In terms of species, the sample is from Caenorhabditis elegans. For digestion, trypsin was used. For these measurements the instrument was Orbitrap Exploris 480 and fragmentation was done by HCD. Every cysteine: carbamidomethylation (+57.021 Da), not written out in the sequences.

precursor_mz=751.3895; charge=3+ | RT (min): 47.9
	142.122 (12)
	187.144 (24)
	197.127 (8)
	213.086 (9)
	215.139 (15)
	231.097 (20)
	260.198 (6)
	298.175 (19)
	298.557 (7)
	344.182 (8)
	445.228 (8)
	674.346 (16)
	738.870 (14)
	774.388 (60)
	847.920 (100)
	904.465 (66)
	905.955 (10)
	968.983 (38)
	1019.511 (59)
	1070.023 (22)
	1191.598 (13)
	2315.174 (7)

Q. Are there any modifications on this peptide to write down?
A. None.

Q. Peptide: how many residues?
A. Residue count: 19.

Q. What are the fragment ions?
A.
* 1191.598 = y10
* 674.346 = y11^2 +R
* 738.870 = y12^2 +E
* 774.388 = y13^2 +A
* 847.920 = y14^2 +F
* 904.465 = y15^2 +L
* 968.983 = y16^2 +E
* 1019.511 = y17^2 +T
* 1070.023 = y18^2 +T
* 215.139 = b2 +LT
* 445.228 = b4 +TE
* 197.127 = b2-H2O
* 298.175 = b3-H2O
* 187.144 = a2
* 213.086 = int TE-H2O
* 231.097 = int TE
* 344.182 = int TEL

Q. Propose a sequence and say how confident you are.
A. LTTELFAERPQFVNSVNMR
Confidence: 99%

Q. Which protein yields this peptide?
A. Probable U2 small nuclear ribonucleoprotein A' (mog-2, Q9BLB6), residues 4 to 22.

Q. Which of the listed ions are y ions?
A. y10, y11, y12, y13, y14, y15, y16, y17 and y18.

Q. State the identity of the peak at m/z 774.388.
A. m/z: 774.388 | Ion: y13^2 | Description: the last 13 residues (AERPQFVNSVNMR), charge 2+